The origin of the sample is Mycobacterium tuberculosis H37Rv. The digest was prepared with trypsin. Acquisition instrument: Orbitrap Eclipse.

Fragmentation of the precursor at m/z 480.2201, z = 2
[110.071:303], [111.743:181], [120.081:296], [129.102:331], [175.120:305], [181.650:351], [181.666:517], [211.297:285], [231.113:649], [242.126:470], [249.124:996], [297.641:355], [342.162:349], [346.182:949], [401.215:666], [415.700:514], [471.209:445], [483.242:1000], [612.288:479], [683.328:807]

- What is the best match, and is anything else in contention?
  EFAEHGNR (0.99)

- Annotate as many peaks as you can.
  175.120 = y1; 346.182 = y3; 483.242 = y4; 242.126 = y4(2+); 612.288 = y5; 683.328 = y6; 342.162 = y6(2+); 415.700 = y7(2+); 297.641 = y5-H2O(2+); 249.124 = a2; 471.209 = prec-H2O(2+); 110.071 = immonium H; 120.081 = immonium F

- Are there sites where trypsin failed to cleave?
  There are none.

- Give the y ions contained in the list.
  y1, y3, y4, y5, y6 and y7.